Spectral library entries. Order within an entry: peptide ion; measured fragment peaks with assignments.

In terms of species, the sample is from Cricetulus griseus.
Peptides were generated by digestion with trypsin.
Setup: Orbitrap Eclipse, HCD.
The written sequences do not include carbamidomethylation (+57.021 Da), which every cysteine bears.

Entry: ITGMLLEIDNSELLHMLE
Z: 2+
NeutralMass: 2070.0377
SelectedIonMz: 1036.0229
ms2:
  - [1668.874, 27.9]
  - [1555.771, 75.0, "y13"]
  - [1442.675, 91.6, "y12"]
  - [1424.671, 16.8, "y12-H2O"]
  - [1396.713, 22.9]
  - [1395.711, 21.8]
  - [1320.689, 60.0]
  - [1313.634, 51.3, "y11"]
  - [1295.627, 36.5, "y11-H2O"]
  - [1207.611, 86.0]
  - [1200.550, 53.3, "y10"]
  - [1182.548, 24.5, "y10-H2O"]
  - [1085.528, 27.0, "y9"]
  - [1053.507, 24.5]
  - [1051.503, 19.1]
  - [1044.546, 100.0]
  - [872.471, 14.7]
  - [793.410, 21.6]
  - [758.408, 27.0, "b7"]
  - [752.242, 31.0]
  - [653.166, 81.2]
  - [645.332, 29.1]
  - [629.368, 19.0, "b6"]
  - [611.298, 15.1]
  - [538.142, 23.7]
  - [529.241, 42.1, "y4"]
  - [516.284, 56.5, "b5"]
  - [498.272, 14.4, "b5-H2O"]
  - [488.291, 22.2, "a5"]
  - [467.103, 41.4]
  - [447.131, 14.5]
  - [403.201, 67.9, "b4"]
  - [375.205, 27.1, "a4"]
  - [327.203, 36.8]
  - [302.153, 17.1, "internal GML"]
  - [290.117, 25.4, "internal TGM"]
  - [272.159, 29.5, "b3"]
  - [254.149, 38.7, "b3-H2O"]
  - [226.119, 14.4]
  - [215.138, 19.5, "b2"]
How sure: confident, 99%

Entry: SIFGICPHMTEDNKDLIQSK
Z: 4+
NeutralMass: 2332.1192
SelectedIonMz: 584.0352
ms2:
  - [1045.486, 6.7]
  - [1044.488, 4.3]
  - [1032.530, 4.4]
  - [993.971, 10.0, "y17^2+i"]
  - [993.470, 7.4, "y17^2"]
  - [908.920, 13.5, "y15^2+i"]
  - [908.413, 10.5, "y15^2"]
  - [900.424, 4.6]
  - [828.405, 24.8, "y14^2"]
  - [797.491, 6.8]
  - [779.877, 10.8, "y13^2"]
  - [726.444, 4.9]
  - [712.004, 15.5]
  - [711.857, 4.4]
  - [711.684, 9.6, "y18^3"]
  - [703.395, 9.3, "y6"]
  - [697.379, 5.7]
  - [696.888, 4.3]
  - [662.653, 7.9, "y17^3"]
  - [609.333, 6.9]
  - [606.282, 9.6]
  - [588.371, 15.3, "y5"]
  - [577.647, 15.4]
  - [573.279, 4.0]
  - [571.976, 4.0]
  - [494.734, 6.2]
  - [473.272, 5.1, "y8^2"]
  - [469.272, 5.8]
  - [449.262, 4.2]
  - [418.266, 6.7]
  - [362.202, 5.0, "y3"]
  - [318.182, 6.1, "internal IFG"]
  - [274.188, 4.4]
  - [235.119, 7.3, "internal PH"]
  - [234.145, 8.0, "y2"]
  - [205.097, 6.1, "internal FG"]
  - [201.123, 16.7, "b2"]
  - [189.086, 5.8]
  - [173.128, 100.0, "a2"]
  - [171.113, 5.9, "internal GI"]
How sure: confident, 99%